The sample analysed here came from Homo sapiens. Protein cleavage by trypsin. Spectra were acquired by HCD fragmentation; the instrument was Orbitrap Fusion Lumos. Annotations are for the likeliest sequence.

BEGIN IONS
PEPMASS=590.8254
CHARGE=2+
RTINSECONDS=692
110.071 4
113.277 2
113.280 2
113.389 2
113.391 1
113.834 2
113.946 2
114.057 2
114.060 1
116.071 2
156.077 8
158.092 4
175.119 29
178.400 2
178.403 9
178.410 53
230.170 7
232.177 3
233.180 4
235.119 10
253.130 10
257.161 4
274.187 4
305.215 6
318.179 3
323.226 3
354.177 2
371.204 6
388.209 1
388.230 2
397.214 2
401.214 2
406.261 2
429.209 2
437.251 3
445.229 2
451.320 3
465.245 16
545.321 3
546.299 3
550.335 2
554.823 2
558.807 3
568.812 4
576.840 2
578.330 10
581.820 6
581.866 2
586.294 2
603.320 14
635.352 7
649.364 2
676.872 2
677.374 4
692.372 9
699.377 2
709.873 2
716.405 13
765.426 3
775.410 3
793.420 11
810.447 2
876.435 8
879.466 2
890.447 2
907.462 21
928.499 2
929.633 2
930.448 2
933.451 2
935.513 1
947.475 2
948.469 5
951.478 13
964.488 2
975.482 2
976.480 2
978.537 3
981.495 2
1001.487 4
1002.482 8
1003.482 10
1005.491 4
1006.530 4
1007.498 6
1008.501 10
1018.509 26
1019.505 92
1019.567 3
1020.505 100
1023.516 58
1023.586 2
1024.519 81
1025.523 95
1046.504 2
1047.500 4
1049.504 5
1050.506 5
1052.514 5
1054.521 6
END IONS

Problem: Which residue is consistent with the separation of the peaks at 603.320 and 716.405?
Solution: Gap: 113.085 | Match: leucine or isoleucine (L/I) | Residue mass: 113.084

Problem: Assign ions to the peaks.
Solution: 175.119 -> y1 +R | 274.187 -> y2 +V | 388.230 -> y3 +N | 546.299 -> y5 +GT | 603.320 -> y6 +G | 716.405 -> y7 +I | 465.245 -> b1 +[+304.2071]-C[+57.0215] | 578.330 -> b2 +I | 635.352 -> b3 +G | 692.372 -> b4 +G | 793.420 -> b5 +T | 907.462 -> b6 +N | 1006.530 -> b7 +V | 158.092 -> y1-NH3 | 257.161 -> y2-NH3 | 371.204 -> y3-NH3 | 586.294 -> y6-NH3 | 699.377 -> y7-NH3 | 775.410 -> b5-H2O | 437.251 -> a1 | 550.335 -> a2 | 765.426 -> a5 | 879.466 -> a6 | 978.537 -> a7 | 581.820 -> p-H2O++ | 305.215 -> cleaved tag

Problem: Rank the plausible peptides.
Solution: [+304.2071]-C[+57.0215]IGGTNVR (99%)

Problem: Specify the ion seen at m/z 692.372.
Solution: m/z 692.372, ion b4, the first 4 residues (CIGG), charge 1+.

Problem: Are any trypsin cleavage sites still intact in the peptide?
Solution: It has none.

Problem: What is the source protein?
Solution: Eukaryotic initiation factor 4A-I (EIF4A1, P60842), residues 134 to 141; the same sequence is also encoded elsewhere (other genes: 1).

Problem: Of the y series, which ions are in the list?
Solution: y1, y2, y3, y5, y6 and y7.